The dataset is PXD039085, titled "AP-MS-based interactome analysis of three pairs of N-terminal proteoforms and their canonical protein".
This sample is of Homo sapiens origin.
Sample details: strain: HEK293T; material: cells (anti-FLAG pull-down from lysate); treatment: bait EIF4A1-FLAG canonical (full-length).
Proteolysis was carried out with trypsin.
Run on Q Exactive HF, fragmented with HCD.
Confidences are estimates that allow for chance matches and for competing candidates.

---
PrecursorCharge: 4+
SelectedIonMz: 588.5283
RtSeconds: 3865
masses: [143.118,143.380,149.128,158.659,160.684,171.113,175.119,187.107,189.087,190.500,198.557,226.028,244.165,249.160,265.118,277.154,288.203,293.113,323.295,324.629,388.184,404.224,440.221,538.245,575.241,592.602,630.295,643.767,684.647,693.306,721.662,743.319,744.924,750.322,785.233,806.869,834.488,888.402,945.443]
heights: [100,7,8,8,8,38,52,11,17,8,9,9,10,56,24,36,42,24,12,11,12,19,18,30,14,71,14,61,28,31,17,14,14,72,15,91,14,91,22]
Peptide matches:
#1 GLEYLYLNVHDEDRDDQTR | firm
Monoisotopic mass: 2350.0826 Da; Error: +0.6 ppm; Explained intensity: 75%; Bonds covered: 11 of 18; Measured neutral mass: 2350.084 Da
Fragment matches: a2 at 143.118; y13^2+ at 806.869; y14^2+ at 888.402; y12^2+ at 750.322; y14^3+ at 592.602; y10^2+ at 643.767; internal YL-CO at 249.160; y1 at 175.119; b2 at 171.113; internal YL at 277.154; y11^2+ at 693.306; y13^3+ at 538.245; y16^3+ at 684.647; internal EY-CO at 265.118; internal EY at 293.113; y3 at 404.224; y15^3+ at 630.295; y9^2+ at 575.241